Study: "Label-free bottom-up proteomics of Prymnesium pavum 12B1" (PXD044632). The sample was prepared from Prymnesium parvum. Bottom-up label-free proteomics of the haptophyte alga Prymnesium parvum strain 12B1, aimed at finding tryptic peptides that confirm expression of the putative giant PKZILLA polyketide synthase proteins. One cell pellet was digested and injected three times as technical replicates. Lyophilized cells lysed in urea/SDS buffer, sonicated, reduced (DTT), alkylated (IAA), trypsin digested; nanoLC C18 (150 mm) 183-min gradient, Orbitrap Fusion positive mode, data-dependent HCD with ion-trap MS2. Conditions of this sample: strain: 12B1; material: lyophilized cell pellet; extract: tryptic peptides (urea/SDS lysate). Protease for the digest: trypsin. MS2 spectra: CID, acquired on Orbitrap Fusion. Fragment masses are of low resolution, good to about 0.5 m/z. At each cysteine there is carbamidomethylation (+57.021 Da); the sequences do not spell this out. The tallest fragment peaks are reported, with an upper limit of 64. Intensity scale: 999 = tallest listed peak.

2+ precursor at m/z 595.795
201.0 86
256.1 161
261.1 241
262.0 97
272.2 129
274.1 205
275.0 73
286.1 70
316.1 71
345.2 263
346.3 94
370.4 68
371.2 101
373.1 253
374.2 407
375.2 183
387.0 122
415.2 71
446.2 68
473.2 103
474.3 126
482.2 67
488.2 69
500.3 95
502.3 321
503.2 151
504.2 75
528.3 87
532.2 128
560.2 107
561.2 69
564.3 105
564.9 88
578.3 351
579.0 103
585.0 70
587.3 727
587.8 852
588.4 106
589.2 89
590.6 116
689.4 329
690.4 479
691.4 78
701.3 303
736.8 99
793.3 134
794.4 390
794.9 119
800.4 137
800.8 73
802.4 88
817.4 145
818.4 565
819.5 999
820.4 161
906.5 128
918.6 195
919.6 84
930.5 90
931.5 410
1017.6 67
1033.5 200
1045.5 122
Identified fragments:
y(2) 261.1
y(3) 374.2
y(4) 473.2
y(6) 689.4
y(7) 818.4
y(10)++ 560.2
b(3) 274.1
b(4) 373.1
b(5) 502.3
b(8) 817.4
b(9) 930.5
y(7)-H2O 800.4
b(3)-H2O 256.1
y(6)++ or a(4) 345.2
Proposed peptide: ASDVESEVLNK
Match confidence: very strong, 99%
Mods: none
Bonds covered: 7 of 10
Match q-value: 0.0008
From protein: Calx-beta domain-containing protein (AB1Y20_004853, A0AB34J0D9)
Location: 382-392
Species: Prymnesium parvum
Measured neutral mass: 1189.575 Da
Order taken from the database: S2-D3, S6-E7, N10-K11